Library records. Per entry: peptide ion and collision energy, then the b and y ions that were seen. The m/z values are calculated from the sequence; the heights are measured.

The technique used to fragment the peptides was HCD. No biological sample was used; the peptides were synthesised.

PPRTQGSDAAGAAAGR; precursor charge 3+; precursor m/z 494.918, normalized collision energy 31
mz 175.119 intens 40 y1; mz 223.130 intens 20 y5++; mz 232.140 intens 40 y2; mz 287.159 intens 20 y7++; mz 290.664 intens 20 b5++
mz 303.178 intens 140 y3; mz 319.174 intens 30 b6++; mz 351.214 intens 20 b3; mz 362.690 intens 40 b7++; mz 374.215 intens 340 y4
mz 420.204 intens 789 b8++; mz 445.252 intens 200 y5; mz 455.723 intens 290 b9++; mz 491.241 intens 110 b10++; mz 502.273 intens 999 y6
mz 519.752 intens 70 b11++; mz 555.270 intens 30 b12++; mz 573.310 intens 470 y7; mz 580.320 intens 40 b5; mz 637.342 intens 50 b6
mz 644.347 intens 230 y8; mz 644.821 intens 30 y14++; mz 693.348 intens 779 y15++; mz 724.374 intens 30 b7; mz 759.374 intens 60 y9
mz 839.401 intens 230 b8; mz 846.406 intens 20 y10; mz 903.428 intens 20 y11; mz 910.438 intens 160 b9; mz 981.475 intens 40 b10
mz 1038.496 intens 30 b11

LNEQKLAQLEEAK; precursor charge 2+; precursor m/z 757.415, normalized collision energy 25
mz 147.113 intens 160 y1; mz 218.150 intens 260 y2; mz 347.193 intens 200 y3; mz 476.235 intens 280 y4; mz 589.319 intens 310 y5
mz 613.330 intens 340 b5; mz 648.843 intens 20 b11++; mz 717.378 intens 390 y6; mz 726.414 intens 420 b6; mz 788.415 intens 999 y7
mz 797.452 intens 200 b7; mz 901.499 intens 799 y8; mz 925.510 intens 160 b8; mz 1038.594 intens 140 b9; mz 1167.637 intens 100 b10
mz 1296.679 intens 110 b11; mz 1367.717 intens 60 b12

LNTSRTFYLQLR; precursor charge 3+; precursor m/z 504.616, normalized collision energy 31
mz 175.119 intens 50 y1; mz 228.134 intens 110 b2; mz 265.176 intens 20 y4++; mz 288.203 intens 40 y2; mz 329.182 intens 10 b3
mz 416.262 intens 140 y3; mz 529.346 intens 160 y4; mz 548.817 intens 20 y8++; mz 592.333 intens 160 y9++; mz 642.857 intens 939 y10++
mz 669.364 intens 10 b11++; mz 673.363 intens 10 b6; mz 692.409 intens 140 y5; mz 699.878 intens 999 y11++; mz 820.431 intens 20 b7
mz 839.477 intens 30 y6; mz 940.525 intens 30 y7; mz 983.495 intens 30 b8

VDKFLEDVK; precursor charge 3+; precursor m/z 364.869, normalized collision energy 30
mz 147.113 intens 579 y1; mz 215.103 intens 40 b2; mz 246.181 intens 999 y2; mz 343.198 intens 40 b3; mz 361.208 intens 180 y3
mz 439.753 intens 80 y7++; mz 490.251 intens 300 y4; mz 497.266 intens 80 y8++; mz 603.335 intens 400 y5; mz 732.393 intens 30 b6
mz 750.403 intens 689 y6; mz 847.420 intens 30 b7

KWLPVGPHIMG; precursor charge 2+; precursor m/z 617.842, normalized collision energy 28
mz 207.080 intens 60 y2; mz 315.182 intens 110 b2; mz 320.164 intens 30 y3; mz 404.213 intens 40 y8++; mz 428.266 intens 480 b3
mz 457.223 intens 30 y4; mz 458.264 intens 749 b8++; mz 460.755 intens 10 y9++; mz 514.806 intens 450 b9++; mz 554.276 intens 70 y5
mz 580.326 intens 230 b10++; mz 611.297 intens 200 y6; mz 624.387 intens 70 b5; mz 681.408 intens 40 b6; mz 710.365 intens 40 y7
mz 778.461 intens 40 b7; mz 807.418 intens 999 y8; mz 915.520 intens 180 b8; mz 920.502 intens 410 y9; mz 1028.604 intens 50 b9
mz 1106.582 intens 210 y10

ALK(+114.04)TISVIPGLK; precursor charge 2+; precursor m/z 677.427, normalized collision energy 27
mz 147.113 intens 110 y1; mz 185.128 intens 70 b2; mz 260.197 intens 60 y2; mz 317.218 intens 50 y3; mz 414.271 intens 999 y4
mz 427.266 intens 539 b3; mz 527.355 intens 170 y5; mz 528.314 intens 120 b4; mz 585.366 intens 989 y10++; mz 626.424 intens 70 y6
mz 641.398 intens 150 b5; mz 641.908 intens 110 y11++; mz 713.456 intens 430 y7; mz 728.430 intens 40 b6; mz 826.540 intens 420 y8
mz 927.587 intens 859 y9; mz 940.583 intens 310 b8; mz 1169.725 intens 180 y10

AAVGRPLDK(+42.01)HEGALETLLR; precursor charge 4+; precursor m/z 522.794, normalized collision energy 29
mz 175.119 intens 100 y1; mz 228.140 intens 30 b5++; mz 251.671 intens 40 y4++; mz 276.666 intens 80 b6++; mz 288.203 intens 190 y2
mz 372.734 intens 20 y6++; mz 401.287 intens 170 y3; mz 425.226 intens 20 b12+++; mz 455.272 intens 639 b5; mz 502.335 intens 490 y4
mz 544.304 intens 60 b10++; mz 545.302 intens 110 y14+++; mz 569.814 intens 50 y10++; mz 608.825 intens 90 b11++; mz 631.377 intens 360 y5
mz 637.336 intens 370 b12++; mz 654.867 intens 70 y11++; mz 672.855 intens 999 b13++; mz 712.381 intens 200 y12++; mz 729.397 intens 250 b14++
mz 744.461 intens 60 y6; mz 768.923 intens 150 y13++; mz 780.436 intens 70 b8; mz 793.918 intens 170 b15++; mz 815.499 intens 20 y7
mz 817.449 intens 70 y14++; mz 844.442 intens 30 b16++; mz 872.520 intens 50 y8; mz 950.542 intens 20 b9; mz 1001.563 intens 20 y9

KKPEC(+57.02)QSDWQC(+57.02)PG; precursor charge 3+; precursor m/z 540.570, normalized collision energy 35
mz 129.102 intens 120 b2++; mz 173.092 intens 999 y2; mz 257.197 intens 50 b2; mz 333.123 intens 120 y3; mz 483.293 intens 10 b4
mz 487.224 intens 80 b8++; mz 580.264 intens 90 b9++; mz 643.323 intens 10 b5; mz 644.293 intens 120 b10++; mz 724.308 intens 50 b11++
mz 771.382 intens 10 b6; mz 973.441 intens 40 b8; mz 1159.520 intens 30 b9; mz 1287.579 intens 10 b10

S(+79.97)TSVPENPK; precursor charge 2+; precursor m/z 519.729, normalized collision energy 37
mz 147.113 intens 30 y1; mz 244.166 intens 150 y2; mz 269.053 intens 60 b2; mz 292.656 intens 50 y5++; mz 356.085 intens 10 b3
mz 358.208 intens 120 y3; mz 487.251 intens 30 y4; mz 584.304 intens 999 y5; mz 683.372 intens 80 y6; mz 770.404 intens 30 y7

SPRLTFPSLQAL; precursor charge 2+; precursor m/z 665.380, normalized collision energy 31
mz 132.102 intens 280 y1; mz 185.092 intens 70 b2; mz 203.139 intens 220 y2; mz 331.198 intens 70 y3; mz 400.227 intens 90 b7++
mz 443.743 intens 90 b8++; mz 500.285 intens 170 b9++; mz 555.325 intens 250 b5; mz 564.314 intens 150 b10++; mz 599.833 intens 250 b11++
mz 628.366 intens 170 y6; mz 702.393 intens 999 b6; mz 775.435 intens 40 y7; mz 799.446 intens 40 b7; mz 886.478 intens 809 b8
mz 999.562 intens 849 b9; mz 1127.621 intens 380 b10

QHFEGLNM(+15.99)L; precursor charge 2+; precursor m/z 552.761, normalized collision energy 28
mz 132.102 intens 190 y1; mz 266.125 intens 270 b2; mz 279.137 intens 599 y2; mz 356.674 intens 30 b6++; mz 393.180 intens 270 y3
mz 413.193 intens 140 b3; mz 413.696 intens 380 b7++; mz 487.213 intens 400 b8++; mz 542.236 intens 120 b4; mz 599.257 intens 180 b5
mz 712.341 intens 639 b6; mz 826.384 intens 999 b7; mz 973.420 intens 220 b8

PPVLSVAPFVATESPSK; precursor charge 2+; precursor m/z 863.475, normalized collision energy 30
mz 147.113 intens 190 y1; mz 195.113 intens 90 b2; mz 234.145 intens 70 y2; mz 294.181 intens 490 b3; mz 331.198 intens 729 y3
mz 407.265 intens 480 b4; mz 418.230 intens 360 y4; mz 494.297 intens 290 b5; mz 547.272 intens 60 y5; mz 593.366 intens 270 b6
mz 648.320 intens 140 y6; mz 664.403 intens 589 b7; mz 719.357 intens 160 y7; mz 814.948 intens 80 y16++; mz 908.524 intens 180 b9
mz 1007.592 intens 160 b10; mz 1062.547 intens 999 y10; mz 1078.630 intens 90 b11; mz 1133.584 intens 679 y11; mz 1232.652 intens 300 y12
mz 1319.684 intens 480 y13; mz 1395.752 intens 90 b14; mz 1432.768 intens 360 y14; mz 1531.837 intens 80 y15

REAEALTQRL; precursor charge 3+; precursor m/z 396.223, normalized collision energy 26
mz 132.102 intens 80 y1; mz 243.619 intens 20 b4++; mz 259.158 intens 60 y4++; mz 286.151 intens 30 b2; mz 288.203 intens 40 y2
mz 315.700 intens 10 y5++; mz 357.188 intens 170 b3; mz 386.203 intens 40 b7++; mz 416.262 intens 250 y3; mz 486.231 intens 529 b4
mz 517.309 intens 999 y4; mz 528.283 intens 50 b9++; mz 557.268 intens 959 b5; mz 630.393 intens 160 y5; mz 670.352 intens 150 b6
mz 701.430 intens 40 y6

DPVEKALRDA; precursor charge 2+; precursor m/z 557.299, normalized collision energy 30
mz 205.082 intens 20 y2; mz 213.087 intens 110 b2; mz 312.155 intens 90 b3; mz 361.183 intens 20 y3; mz 401.725 intens 30 y7++
mz 441.198 intens 50 b4; mz 451.259 intens 70 y8++; mz 455.261 intens 70 b8++; mz 474.267 intens 50 y4; mz 499.785 intens 999 y9++
mz 512.775 intens 30 b9++; mz 545.304 intens 150 y5; mz 673.399 intens 160 y6; mz 753.414 intens 20 b7; mz 802.442 intens 240 y7
mz 901.510 intens 60 y8